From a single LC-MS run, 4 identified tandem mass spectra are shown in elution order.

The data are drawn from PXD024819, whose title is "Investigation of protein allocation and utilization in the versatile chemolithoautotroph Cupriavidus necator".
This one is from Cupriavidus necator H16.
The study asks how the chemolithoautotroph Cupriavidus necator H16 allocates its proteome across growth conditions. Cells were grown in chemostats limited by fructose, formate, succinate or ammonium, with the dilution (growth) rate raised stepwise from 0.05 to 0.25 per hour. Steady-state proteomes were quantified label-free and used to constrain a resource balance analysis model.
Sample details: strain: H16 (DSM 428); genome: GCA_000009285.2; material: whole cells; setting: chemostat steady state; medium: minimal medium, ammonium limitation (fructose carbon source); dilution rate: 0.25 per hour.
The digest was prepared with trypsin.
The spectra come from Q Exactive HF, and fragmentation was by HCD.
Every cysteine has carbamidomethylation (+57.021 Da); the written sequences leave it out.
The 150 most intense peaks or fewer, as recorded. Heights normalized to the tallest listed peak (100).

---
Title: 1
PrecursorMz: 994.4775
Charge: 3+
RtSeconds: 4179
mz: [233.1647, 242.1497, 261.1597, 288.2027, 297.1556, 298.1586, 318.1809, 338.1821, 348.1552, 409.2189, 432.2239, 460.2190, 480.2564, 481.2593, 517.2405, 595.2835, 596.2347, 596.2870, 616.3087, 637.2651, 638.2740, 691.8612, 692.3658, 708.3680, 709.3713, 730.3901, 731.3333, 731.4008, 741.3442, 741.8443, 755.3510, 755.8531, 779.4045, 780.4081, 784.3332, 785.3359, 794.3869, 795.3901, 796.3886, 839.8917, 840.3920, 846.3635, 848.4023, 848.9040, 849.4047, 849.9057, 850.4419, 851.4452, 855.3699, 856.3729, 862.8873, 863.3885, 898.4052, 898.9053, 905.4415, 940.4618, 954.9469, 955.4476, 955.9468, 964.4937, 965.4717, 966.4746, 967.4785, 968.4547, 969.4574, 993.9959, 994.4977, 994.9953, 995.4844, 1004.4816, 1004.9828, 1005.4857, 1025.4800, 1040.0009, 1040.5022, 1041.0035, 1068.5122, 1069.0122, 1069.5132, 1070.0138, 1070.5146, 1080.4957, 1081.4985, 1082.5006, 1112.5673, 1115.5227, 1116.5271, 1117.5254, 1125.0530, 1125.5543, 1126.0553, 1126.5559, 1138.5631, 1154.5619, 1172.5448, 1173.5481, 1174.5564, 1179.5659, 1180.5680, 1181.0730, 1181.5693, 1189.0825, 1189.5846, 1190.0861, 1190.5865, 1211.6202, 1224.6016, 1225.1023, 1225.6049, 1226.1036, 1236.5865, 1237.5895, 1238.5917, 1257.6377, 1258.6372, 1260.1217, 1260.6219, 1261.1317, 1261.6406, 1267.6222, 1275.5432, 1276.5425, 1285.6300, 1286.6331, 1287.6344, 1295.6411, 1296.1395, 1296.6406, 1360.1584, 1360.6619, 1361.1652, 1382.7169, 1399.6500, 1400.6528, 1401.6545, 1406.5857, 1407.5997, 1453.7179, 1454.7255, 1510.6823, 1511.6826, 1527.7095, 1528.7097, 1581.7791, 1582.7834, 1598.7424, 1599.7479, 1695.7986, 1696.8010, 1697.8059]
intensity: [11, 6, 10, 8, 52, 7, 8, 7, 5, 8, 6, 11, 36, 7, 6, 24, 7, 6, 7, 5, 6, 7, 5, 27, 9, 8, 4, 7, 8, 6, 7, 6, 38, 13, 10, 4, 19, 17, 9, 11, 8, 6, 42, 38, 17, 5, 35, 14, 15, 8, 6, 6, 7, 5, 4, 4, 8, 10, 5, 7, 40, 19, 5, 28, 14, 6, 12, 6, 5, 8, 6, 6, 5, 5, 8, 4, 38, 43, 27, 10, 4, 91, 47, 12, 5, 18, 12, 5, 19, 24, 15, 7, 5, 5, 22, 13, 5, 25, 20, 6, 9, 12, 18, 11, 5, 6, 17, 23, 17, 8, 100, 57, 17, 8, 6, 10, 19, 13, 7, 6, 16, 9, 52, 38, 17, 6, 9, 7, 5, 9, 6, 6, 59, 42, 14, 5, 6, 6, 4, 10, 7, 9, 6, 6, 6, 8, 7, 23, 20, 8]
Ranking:
#1 MKDDFFALFGLPAQYGVDDAALDAAYR via the M+1 peak 0.99
Elemental formula: C137H198N32O41S | Theoretical neutral mass: 2979.4113 Da | Backbone bonds with an ion: 21 of 26 | Precursor neutral mass: 2980.411 Da (M+1 peak)
Explained peaks:
internal LF-CO: 233.1647
internal LF: 261.1597
internal PAQ: 297.1556
internal PAQ iso1: 298.1586
internal LFG: 318.1809
y2: 338.1821
y3: 409.2189
internal PAQY: 460.2190
y4: 480.2564
y4 iso1: 481.2593
internal PAQYG: 517.2405
y5: 595.2835
y5 iso1: 596.2870
internal PAQYGV: 616.3087
b5: 637.2651
b5 iso1: 638.2740
y6: 708.3680
y6 iso1: 709.3713
y14-H2O 2+: 755.3510
y14-H2O 2+ iso1: 755.8531
y7: 779.4045
y7 iso1: 780.4081
b6: 784.3332
b6 iso1: 785.3359
y16-NH3 2+: 839.8917
y16-NH3 2+ iso1: 840.3920
y16 2+: 848.4023
y16 2+ iso1: 848.9040
y16 2+ iso2: 849.4047
y16 2+ iso3: 849.9057
y8: 850.4419
y8 iso1: 851.4452
b7: 855.3699
b7 iso1: 856.3729
a8: 940.4618
y9: 965.4717
y9 iso1: 966.4746
y9 iso2: 967.4785
b8: 968.4547
b8 iso1: 969.4574
y10: 1080.4957
y10 iso1: 1081.4985
y10 iso2: 1082.5006
b9: 1115.5227
b9 iso1: 1116.5271
b9 iso2: 1117.5254
b10: 1172.5448
b10 iso1: 1173.5481
b10 iso2: 1174.5564
y11: 1179.5659
y11 iso1: 1180.5680
y11 iso2: 1181.5693
y12: 1236.5865
y12 iso1: 1237.5895
y12 iso2: 1238.5917
a11: 1257.6377
a11 iso1: 1258.6372
b11-H2O: 1267.6222
b11: 1285.6300
b11 iso1: 1286.6331
b11 iso2: 1287.6344
y13: 1399.6500
y13 iso1: 1400.6528
y13 iso2: 1401.6545
b13: 1453.7179
b13 iso1: 1454.7255
y14-NH3: 1510.6823
y14-NH3 iso1: 1511.6826
y14: 1527.7095
y14 iso1: 1528.7097
b14: 1581.7791
b14 iso1: 1582.7834
y15: 1598.7424
y15 iso1: 1599.7479
y16: 1695.7986
y16 iso1: 1696.8010
y16 iso2: 1697.8059

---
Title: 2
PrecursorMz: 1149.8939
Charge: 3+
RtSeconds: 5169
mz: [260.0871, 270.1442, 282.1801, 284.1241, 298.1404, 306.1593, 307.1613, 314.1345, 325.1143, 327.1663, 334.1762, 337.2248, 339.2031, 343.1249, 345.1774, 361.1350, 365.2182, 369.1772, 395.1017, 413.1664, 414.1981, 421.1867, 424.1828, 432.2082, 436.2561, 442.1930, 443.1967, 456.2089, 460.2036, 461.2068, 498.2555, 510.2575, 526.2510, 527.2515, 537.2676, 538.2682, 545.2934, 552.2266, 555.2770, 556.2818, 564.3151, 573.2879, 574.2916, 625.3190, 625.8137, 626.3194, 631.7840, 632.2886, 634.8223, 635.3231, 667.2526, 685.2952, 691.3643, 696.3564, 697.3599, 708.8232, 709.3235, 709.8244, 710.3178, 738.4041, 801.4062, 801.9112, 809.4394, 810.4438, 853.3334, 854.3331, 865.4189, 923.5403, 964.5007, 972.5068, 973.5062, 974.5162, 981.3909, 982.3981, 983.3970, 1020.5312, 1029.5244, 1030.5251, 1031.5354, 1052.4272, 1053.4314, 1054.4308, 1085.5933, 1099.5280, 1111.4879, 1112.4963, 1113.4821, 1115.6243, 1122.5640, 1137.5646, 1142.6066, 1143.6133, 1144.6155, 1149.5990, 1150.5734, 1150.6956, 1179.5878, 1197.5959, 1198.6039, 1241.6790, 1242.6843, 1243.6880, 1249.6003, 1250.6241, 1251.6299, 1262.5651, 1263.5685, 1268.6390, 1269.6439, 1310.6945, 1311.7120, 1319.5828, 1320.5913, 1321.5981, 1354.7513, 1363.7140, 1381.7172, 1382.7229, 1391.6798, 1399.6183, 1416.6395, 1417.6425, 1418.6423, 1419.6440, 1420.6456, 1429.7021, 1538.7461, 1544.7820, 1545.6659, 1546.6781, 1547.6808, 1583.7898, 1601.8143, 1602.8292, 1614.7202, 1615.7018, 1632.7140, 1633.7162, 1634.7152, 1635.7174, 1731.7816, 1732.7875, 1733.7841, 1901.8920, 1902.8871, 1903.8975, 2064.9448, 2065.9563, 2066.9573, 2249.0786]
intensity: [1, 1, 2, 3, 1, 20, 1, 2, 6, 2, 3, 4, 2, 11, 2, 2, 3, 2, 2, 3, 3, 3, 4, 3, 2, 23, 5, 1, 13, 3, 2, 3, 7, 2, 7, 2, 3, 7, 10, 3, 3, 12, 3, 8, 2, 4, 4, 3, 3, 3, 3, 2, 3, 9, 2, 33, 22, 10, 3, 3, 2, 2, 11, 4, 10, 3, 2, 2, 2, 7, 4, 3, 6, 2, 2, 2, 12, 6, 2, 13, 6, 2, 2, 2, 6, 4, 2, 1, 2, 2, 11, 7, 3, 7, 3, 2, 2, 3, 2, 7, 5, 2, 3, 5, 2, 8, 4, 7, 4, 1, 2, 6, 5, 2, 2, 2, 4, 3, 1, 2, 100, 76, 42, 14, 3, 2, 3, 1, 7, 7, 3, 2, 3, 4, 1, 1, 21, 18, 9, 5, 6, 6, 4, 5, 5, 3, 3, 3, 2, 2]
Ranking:
#1 DGSTVLPADELVALYGLVSEPGPIAQWDMDMR via the M+2 peak 0.99
Elemental formula: C152H237N37O50S2 | Theoretical neutral mass: 3444.6581 Da | Backbone bonds with an ion: 21 of 31 | Precursor neutral mass: 3446.660 Da (M+2 peak)
Explained peaks:
b3: 260.0871
internal LPA: 282.1801
internal PAD: 284.1241
y2: 306.1593
y2 iso1: 307.1613
internal SEP: 314.1345
internal LYG: 334.1762
internal GPIA: 339.2031
b4-H2O: 343.1249
internal GSTV: 345.1774
b4: 361.1350
internal PGPI: 365.2182
internal PADE: 413.1664
y3: 421.1867
a5: 432.2082
internal PGPIA: 436.2561
b5-H2O: 442.1930
b5-H2O iso1: 443.1967
b5: 460.2036
b5 iso1: 461.2068
internal PADEL: 526.2510
internal PADEL iso1: 527.2515
a6: 545.2934
y4: 552.2266
b6-H2O: 555.2770
b6-H2O iso1: 556.2818
internal PGPIAQ: 564.3151
b6: 573.2879
b6 iso1: 574.2916
internal PADELV: 625.3190
internal PADELV iso1: 626.3194
y10 2+: 631.7840
y10 2+ iso1: 632.2886
y5: 667.2526
y12 2+: 708.8232
y12 2+ iso1: 709.3235
y12 2+ iso2: 709.8244
y6: 853.3334
y6 iso1: 854.3331
y7: 981.3909
y7 iso1: 982.3981
y7 iso2: 983.3970
y8: 1052.4272
y8 iso1: 1053.4314
y8 iso2: 1054.4308
b12-H2O: 1179.5878
b12: 1197.5959
b12 iso1: 1198.6039
b13-H2O: 1250.6241
b13-H2O iso1: 1251.6299
y10: 1262.5651
y10 iso1: 1263.5685
b13: 1268.6390
b13 iso1: 1269.6439
y11: 1319.5828
y11 iso1: 1320.5913
y11 iso2: 1321.5981
b14-H2O: 1363.7140
b14: 1381.7172
b14 iso1: 1382.7229
y12-NH3: 1399.6183
y12: 1416.6395
y12 iso1: 1417.6425
y12 iso2: 1418.6423
y12 iso3: 1419.6440
b15: 1544.7820
b16-H2O: 1583.7898
b16: 1601.8143
b16 iso1: 1602.8292
y14: 1632.7140
y14 iso1: 1633.7162
y14 iso2: 1634.7152
y14 iso3: 1635.7174
y15: 1731.7816
y15 iso1: 1732.7875
y15 iso2: 1733.7841
y17: 1901.8920
y17 iso1: 1902.8871
y17 iso2: 1903.8975
y18: 2064.9448
y18 iso1: 2065.9563
y18 iso2: 2066.9573
y20: 2249.0786

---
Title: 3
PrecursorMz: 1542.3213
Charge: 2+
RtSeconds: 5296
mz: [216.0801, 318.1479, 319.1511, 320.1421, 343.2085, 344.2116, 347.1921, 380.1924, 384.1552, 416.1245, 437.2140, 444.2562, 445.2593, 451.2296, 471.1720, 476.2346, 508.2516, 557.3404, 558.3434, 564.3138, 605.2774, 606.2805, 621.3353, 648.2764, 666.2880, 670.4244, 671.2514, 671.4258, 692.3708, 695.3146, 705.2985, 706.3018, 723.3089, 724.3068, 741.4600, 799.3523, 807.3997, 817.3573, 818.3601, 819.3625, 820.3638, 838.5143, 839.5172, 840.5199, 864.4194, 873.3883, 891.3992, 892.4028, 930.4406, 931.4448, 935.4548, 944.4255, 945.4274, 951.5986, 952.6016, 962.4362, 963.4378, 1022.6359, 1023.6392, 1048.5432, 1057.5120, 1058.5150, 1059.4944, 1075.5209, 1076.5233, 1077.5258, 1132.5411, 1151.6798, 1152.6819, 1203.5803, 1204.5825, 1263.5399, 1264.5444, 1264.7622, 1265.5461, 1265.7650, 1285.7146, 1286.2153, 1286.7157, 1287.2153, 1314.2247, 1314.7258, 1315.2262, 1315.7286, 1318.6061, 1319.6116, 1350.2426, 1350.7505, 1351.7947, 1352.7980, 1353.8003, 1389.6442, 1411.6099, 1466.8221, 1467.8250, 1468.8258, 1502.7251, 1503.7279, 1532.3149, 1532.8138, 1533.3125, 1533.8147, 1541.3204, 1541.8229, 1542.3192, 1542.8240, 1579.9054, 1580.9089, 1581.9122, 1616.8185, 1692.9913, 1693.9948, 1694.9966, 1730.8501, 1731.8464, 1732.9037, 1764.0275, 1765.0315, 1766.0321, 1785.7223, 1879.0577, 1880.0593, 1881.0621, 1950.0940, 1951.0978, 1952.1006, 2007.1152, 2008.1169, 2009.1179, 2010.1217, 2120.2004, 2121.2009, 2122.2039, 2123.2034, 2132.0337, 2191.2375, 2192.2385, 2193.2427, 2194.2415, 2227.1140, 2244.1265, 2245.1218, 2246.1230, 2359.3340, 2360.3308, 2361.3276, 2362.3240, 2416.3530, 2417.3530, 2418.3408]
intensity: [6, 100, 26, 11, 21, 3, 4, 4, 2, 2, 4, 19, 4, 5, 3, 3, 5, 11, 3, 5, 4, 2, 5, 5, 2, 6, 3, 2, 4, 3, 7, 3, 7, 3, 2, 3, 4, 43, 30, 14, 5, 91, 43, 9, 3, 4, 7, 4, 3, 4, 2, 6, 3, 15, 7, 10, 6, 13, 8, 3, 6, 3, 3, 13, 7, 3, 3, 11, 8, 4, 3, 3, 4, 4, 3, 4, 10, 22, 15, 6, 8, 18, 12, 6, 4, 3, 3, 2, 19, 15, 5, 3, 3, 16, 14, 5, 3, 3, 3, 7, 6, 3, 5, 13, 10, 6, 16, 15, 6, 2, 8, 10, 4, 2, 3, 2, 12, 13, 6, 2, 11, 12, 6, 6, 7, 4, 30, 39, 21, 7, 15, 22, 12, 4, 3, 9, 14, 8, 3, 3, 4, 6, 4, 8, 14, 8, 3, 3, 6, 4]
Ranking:
#1 YGYAGPGGPAALGADALLDSLEALPALLTPAR via the M+2 peak 0.99
Elemental formula: C140H221N35O43 | Theoretical neutral mass: 3080.6183 Da | Backbone bonds with an ion: 25 of 31 | Precursor neutral mass: 3082.628 Da (M+2 peak)
Explained peaks:
y3: 343.2085
y3 iso1: 344.2116
internal PGGPA: 380.1924
b3: 384.1552
y4: 444.2562
y4 iso1: 445.2593
internal PGGPAA: 451.2296
y5: 557.3404
y5 iso1: 558.3434
b7-H2O: 648.2764
b7: 666.2880
y6: 670.4244
y6 iso1: 671.4258
a8: 695.3146
b8-H2O: 705.2985
b8-H2O iso1: 706.3018
b8: 723.3089
b8 iso1: 724.3068
y7: 741.4600
y8: 838.5143
y8 iso1: 839.5172
y8 iso2: 840.5199
b10-H2O: 873.3883
b10: 891.3992
b10 iso1: 892.4028
b11-H2O: 944.4255
b11-H2O iso1: 945.4274
y9: 951.5986
y9 iso1: 952.6016
b11: 962.4362
b11 iso1: 963.4378
y10: 1022.6359
y10 iso1: 1023.6392
b12-H2O: 1057.5120
b12-H2O iso1: 1058.5150
b12: 1075.5209
b12 iso1: 1076.5233
b12 iso2: 1077.5258
b13: 1132.5411
y11: 1151.6798
y11 iso1: 1152.6819
b14: 1203.5803
b14 iso1: 1204.5825
y12: 1264.7622
y12 iso1: 1265.7650
y27 2+: 1285.7146
y27 2+ iso1: 1286.2153
y27 2+ iso2: 1286.7157
y27 2+ iso3: 1287.2153
y28 2+: 1314.2247
y28 2+ iso1: 1314.7258
y28 2+ iso2: 1315.2262
y28 2+ iso3: 1315.7286
b15: 1318.6061
b15 iso1: 1319.6116
y13: 1351.7947
y13 iso1: 1352.7980
y13 iso2: 1353.8003
b16: 1389.6442
y14: 1466.8221
y14 iso1: 1467.8250
y14 iso2: 1468.8258
b17: 1502.7251
b17 iso1: 1503.7279
prec-H2O 2+: 1532.3149
prec-NH3 2+: 1532.8138
prec-NH3 2+ iso1: 1533.3125
prec-NH3 2+ iso2: 1533.8147
prec 2+: 1541.3204
prec 2+ iso1: 1541.8229
prec 2+ iso2: 1542.3192
prec 2+ iso3: 1542.8240
y15: 1579.9054
y15 iso1: 1580.9089
y15 iso2: 1581.9122
y16: 1692.9913
y16 iso1: 1693.9948
y16 iso2: 1694.9966
b19: 1730.8501
b19 iso1: 1731.8464
y17: 1764.0275
y17 iso1: 1765.0315
y17 iso2: 1766.0321
y18: 1879.0577
y18 iso1: 1880.0593
y18 iso2: 1881.0621
y19: 1950.0940
y19 iso1: 1951.0978
y19 iso2: 1952.1006
y20: 2007.1152
y20 iso1: 2008.1169
y20 iso2: 2009.1179
y20 iso3: 2010.1217
y21: 2120.2004
y21 iso1: 2121.2009
y21 iso2: 2122.2039
y21 iso3: 2123.2034
y22: 2191.2375
y22 iso1: 2192.2385
y22 iso2: 2193.2427
y22 iso3: 2194.2415
b24: 2244.1265
b24 iso1: 2245.1218
b24 iso2: 2246.1230
y24: 2359.3340
y24 iso1: 2360.3308
y24 iso2: 2361.3276
y24 iso3: 2362.3240
y25: 2416.3530
y25 iso1: 2417.3530
y25 iso2: 2418.3408

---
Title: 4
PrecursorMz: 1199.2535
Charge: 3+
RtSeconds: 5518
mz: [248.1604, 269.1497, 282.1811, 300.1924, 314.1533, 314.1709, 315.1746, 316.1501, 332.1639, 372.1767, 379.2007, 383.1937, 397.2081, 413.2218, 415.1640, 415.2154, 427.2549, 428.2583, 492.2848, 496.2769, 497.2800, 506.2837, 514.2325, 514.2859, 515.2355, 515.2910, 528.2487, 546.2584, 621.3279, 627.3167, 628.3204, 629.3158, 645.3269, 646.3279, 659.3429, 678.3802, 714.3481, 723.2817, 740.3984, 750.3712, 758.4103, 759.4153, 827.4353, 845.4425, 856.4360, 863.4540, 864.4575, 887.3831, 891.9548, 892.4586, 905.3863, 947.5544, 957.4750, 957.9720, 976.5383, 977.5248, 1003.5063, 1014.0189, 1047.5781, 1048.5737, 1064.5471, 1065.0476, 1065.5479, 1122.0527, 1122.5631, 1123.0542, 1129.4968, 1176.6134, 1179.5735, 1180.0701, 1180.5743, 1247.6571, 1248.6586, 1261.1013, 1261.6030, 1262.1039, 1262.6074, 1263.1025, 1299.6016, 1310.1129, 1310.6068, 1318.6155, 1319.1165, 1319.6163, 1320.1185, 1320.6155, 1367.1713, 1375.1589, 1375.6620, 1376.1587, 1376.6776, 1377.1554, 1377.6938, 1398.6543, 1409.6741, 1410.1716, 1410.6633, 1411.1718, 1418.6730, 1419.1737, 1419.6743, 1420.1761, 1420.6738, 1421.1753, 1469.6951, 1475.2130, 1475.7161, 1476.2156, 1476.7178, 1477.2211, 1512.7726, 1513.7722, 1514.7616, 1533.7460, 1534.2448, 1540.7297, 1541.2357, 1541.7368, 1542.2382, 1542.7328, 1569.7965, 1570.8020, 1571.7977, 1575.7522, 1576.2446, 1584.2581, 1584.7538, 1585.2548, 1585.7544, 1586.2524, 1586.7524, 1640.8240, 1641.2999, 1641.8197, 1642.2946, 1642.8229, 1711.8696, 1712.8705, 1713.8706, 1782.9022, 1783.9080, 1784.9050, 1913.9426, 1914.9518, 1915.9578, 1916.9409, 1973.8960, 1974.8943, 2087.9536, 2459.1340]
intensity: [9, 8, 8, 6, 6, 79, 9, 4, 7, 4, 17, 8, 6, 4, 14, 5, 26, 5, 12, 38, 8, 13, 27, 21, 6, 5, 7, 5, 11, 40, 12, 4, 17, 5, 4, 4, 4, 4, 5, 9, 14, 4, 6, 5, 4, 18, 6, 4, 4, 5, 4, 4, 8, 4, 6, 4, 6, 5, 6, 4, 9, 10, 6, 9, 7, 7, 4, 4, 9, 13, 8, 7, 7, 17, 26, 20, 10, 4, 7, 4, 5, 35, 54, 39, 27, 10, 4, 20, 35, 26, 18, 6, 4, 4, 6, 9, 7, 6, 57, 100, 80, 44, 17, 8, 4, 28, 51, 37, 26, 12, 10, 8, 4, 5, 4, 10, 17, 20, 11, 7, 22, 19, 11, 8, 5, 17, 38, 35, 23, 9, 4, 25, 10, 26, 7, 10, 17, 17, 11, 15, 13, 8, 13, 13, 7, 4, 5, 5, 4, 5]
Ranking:
#1 DVVLSMISLDYDDTLMAAAGHQAEAILEEIMTK via the M+2 peak 0.99
Elemental formula: C155H253N37O54S3 | Theoretical neutral mass: 3592.7351 Da | Backbone bonds with an ion: 28 of 32 | Precursor neutral mass: 3594.739 Da (M+2 peak)
Explained peaks:
y2: 248.1604
internal VLS-H2O: 282.1811
internal VLS: 300.1924
internal LSM-H2O: 314.1533
b3: 314.1709
b3 iso1: 315.1746
internal SLD: 316.1501
internal LSM: 332.1639
internal LEE: 372.1767
y3: 379.2007
b4: 427.2549
b4 iso1: 428.2583
y4: 492.2848
b5-H2O: 496.2769
b5-H2O iso1: 497.2800
b5: 514.2859
b5 iso1: 515.2910
y5: 621.3279
b6-H2O: 627.3167
b6-H2O iso1: 628.3204
b6: 645.3269
b6 iso1: 646.3279
b7-H2O: 740.3984
y6: 750.3712
b7: 758.4103
b7 iso1: 759.4153
b8-H2O: 827.4353
b8: 845.4425
y16 2+: 856.4360
y7: 863.4540
y7 iso1: 864.4575
y17 2+: 891.9548
y17 2+ iso1: 892.4586
y18 2+: 957.4750
y18 2+ iso1: 957.9720
y8: 976.5383
y19 2+: 1014.0189
y9: 1047.5781
y9 iso1: 1048.5737
y20 2+: 1064.5471
y20 2+ iso1: 1065.0476
y20 2+ iso2: 1065.5479
y21 2+: 1122.0527
y21 2+ iso1: 1122.5631
y10: 1176.6134
y22 2+: 1179.5735
y22 2+ iso1: 1180.0701
y22 2+ iso2: 1180.5743
y11: 1247.6571
y11 iso1: 1248.6586
y23 2+: 1261.1013
y23 2+ iso1: 1261.6030
y23 2+ iso2: 1262.1039
y23 2+ iso3: 1262.6074
y24 2+: 1318.6155
y24 2+ iso1: 1319.1165
y24 2+ iso2: 1319.6163
y24 2+ iso3: 1320.1185
y25 2+: 1375.1589
y25 2+ iso1: 1375.6620
y25 2+ iso2: 1376.1587
y26-H2O 2+: 1409.6741
y26-H2O 2+ iso1: 1410.1716
y26-H2O 2+ iso2: 1410.6633
y26-H2O 2+ iso3: 1411.1718
y26 2+: 1418.6730
y26 2+ iso1: 1419.1737
y26 2+ iso2: 1419.6743
y26 2+ iso3: 1420.1761
y27 2+: 1475.2130
y27 2+ iso1: 1475.7161
y27 2+ iso2: 1476.2156
y27 2+ iso3: 1476.7178
y13: 1512.7726
y13 iso1: 1513.7722
y28 2+: 1540.7297
y28 2+ iso1: 1541.2357
y28 2+ iso2: 1541.7368
y28 2+ iso3: 1542.2382
y14: 1569.7965
y14 iso1: 1570.8020
y14 iso2: 1571.7977
y29 2+: 1584.2581
y29 2+ iso1: 1584.7538
y29 2+ iso2: 1585.2548
y29 2+ iso3: 1585.7544
y15: 1640.8240
y15 iso1: 1641.8197
y15 iso2: 1642.8229
y16: 1711.8696
y16 iso1: 1712.8705
y16 iso2: 1713.8706
y17: 1782.9022
y17 iso1: 1783.9080
y17 iso2: 1784.9050
y18: 1913.9426
y18 iso1: 1914.9518
y18 iso2: 1915.9578